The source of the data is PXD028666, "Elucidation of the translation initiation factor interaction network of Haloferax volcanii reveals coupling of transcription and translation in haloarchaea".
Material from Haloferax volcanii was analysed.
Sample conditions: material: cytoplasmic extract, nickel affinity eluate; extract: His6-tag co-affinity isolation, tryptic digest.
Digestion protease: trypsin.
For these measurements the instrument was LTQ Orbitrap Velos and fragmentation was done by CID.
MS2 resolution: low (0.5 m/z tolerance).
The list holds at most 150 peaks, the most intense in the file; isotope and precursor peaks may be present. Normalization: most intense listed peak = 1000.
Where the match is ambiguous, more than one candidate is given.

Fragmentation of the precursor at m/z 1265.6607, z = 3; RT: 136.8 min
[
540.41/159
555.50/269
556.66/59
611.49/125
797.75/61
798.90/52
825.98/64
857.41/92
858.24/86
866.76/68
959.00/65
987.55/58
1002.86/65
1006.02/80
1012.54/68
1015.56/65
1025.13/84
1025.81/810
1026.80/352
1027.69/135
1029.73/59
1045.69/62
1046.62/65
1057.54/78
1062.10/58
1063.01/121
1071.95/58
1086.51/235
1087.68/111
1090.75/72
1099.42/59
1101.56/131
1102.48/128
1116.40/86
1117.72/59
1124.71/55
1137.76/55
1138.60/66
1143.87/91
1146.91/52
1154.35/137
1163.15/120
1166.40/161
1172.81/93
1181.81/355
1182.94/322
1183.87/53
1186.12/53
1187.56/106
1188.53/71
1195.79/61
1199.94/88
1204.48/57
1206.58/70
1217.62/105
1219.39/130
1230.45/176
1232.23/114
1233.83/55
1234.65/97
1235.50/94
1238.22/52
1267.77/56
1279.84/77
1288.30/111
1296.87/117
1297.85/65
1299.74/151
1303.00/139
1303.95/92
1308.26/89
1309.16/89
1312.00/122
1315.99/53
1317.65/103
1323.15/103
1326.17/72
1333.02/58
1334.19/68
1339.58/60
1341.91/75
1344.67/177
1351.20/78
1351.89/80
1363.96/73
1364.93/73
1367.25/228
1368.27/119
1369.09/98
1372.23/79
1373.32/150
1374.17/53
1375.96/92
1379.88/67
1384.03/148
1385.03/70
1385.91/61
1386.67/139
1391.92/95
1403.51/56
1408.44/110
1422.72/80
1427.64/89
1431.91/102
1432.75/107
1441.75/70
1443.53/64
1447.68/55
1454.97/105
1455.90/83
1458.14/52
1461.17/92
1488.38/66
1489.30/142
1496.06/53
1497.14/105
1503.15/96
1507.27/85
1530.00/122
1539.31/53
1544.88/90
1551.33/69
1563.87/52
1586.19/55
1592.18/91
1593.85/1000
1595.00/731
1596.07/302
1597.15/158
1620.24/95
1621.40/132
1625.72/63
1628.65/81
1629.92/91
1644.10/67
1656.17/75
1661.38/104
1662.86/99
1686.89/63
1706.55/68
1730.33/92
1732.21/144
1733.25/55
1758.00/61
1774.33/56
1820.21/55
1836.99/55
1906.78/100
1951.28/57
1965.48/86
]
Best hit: (pyro)-QSLLDAPIIEKGDYEYFVHPISDGVPMLEPGLLR, 90%
Monoisotopic mass: 3793.9277 Da; Error: +8.6 ppm; Matched intensity: 32%; Bonds covered: 12 of 33; Species: Haloferax volcanii; Neutral mass: 3793.960 Da; Residues whose order the peaks leave open: Q1-S2, L3-D5, P7-K11, G12-D13, Y14-H19, G24-V25, P26-E29, P30-R34
Peak identities:
y15: 1593.85
y9: 1025.81
y15 M+1: 1595.00
y11: 1181.81
y9 M+1: 1026.80
y11 M+1: 1182.94
y5: 555.50
b5: 540.41
y13: 1384.03
y23^2: 1303.00
b19^2: 1101.56
b6: 611.49
y12: 1296.87
y14: 1497.14
y32^3: 1199.94
y29^2: 1628.65
b13 M+1: 1364.93
b13: 1363.96
y13 M+1: 1385.03
b10-17: 1046.62
y12 M+1: 1297.85
b10-18: 1045.69
y5 M+1: 556.66